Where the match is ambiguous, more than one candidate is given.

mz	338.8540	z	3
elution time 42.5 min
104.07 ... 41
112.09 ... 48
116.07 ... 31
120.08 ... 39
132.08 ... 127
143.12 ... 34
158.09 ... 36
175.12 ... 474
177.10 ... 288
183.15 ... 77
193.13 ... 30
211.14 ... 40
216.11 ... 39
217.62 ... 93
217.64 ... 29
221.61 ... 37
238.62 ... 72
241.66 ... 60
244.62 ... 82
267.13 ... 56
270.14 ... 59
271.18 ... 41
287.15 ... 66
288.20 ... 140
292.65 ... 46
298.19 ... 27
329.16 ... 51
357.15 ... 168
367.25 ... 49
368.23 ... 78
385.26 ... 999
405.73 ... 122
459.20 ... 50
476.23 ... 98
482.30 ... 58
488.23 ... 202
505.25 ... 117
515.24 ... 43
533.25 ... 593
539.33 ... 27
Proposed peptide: [+57.0215]-FRDGPPLR, fairly high, 90%
Precursor error: -0.5 ppm
Intensity explained: 77%
Bond coverage: 6 of 7
Species: Homo sapiens
Measured neutral mass: 1013.540 Da
Residues whose order the peaks leave open: R2-D3
Peak assignments:
104.07 ... 41 unknown
112.09 ... 48 imm(R-NH3)
116.07 ... 31 unknown
120.08 ... 39 imm(F)
132.08 ... 127 unknown
143.12 ... 34 unknown
158.09 ... 36 y1-NH3
175.12 ... 474 y1
177.10 ... 288 a1
183.15 ... 77 int PL-CO
193.13 ... 30 y3(2+)
211.14 ... 40 int PL
216.11 ... 39 unknown
217.62 ... 93 unknown
217.64 ... 29 unknown
221.61 ... 37 unknown
238.62 ... 72 b3(2+)
241.66 ... 60 y4(2+)
244.62 ... 82 unknown
267.13 ... 56 b4(2+)
270.14 ... 59 unknown
271.18 ... 41 y2-NH3
287.15 ... 66 unknown
288.20 ... 140 y2
292.65 ... 46 unknown
298.19 ... 27 unknown
329.16 ... 51 int RDG
357.15 ... 168 unknown
367.25 ... 49 y3-H2O
368.23 ... 78 y3-NH3
385.26 ... 999 y3
405.73 ... 122 y7(2+)
459.20 ... 50 b3-NH3
476.23 ... 98 b3
482.30 ... 58 y4
488.23 ... 202 unknown
505.25 ... 117 a4
515.24 ... 43 b4-H2O
533.25 ... 593 b4
539.33 ... 27 y5

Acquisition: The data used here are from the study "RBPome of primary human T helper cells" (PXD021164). Source species: Homo sapiens. The study maps RNA-binding proteins (the RBPome) of primary T helper cells by UV crosslinking followed by oligo-dT RNA interactome capture and orthogonal organic phase separation. This human RNA interactome capture subset compares UV-crosslinked with non-crosslinked CD4+ T cell blasts cultured under TH0 conditions from separate donors, plus one induced regulatory T cell sample. Recorded for this sample: material: CD4+ T helper cells (TH0 culture); treatment: UV crosslinking; extract: oligo-dT RNA interactome capture eluate, RNase treated. Protease for the digest: trypsin. Mass spectrometer Q Exactive HF, fragmentation HCD.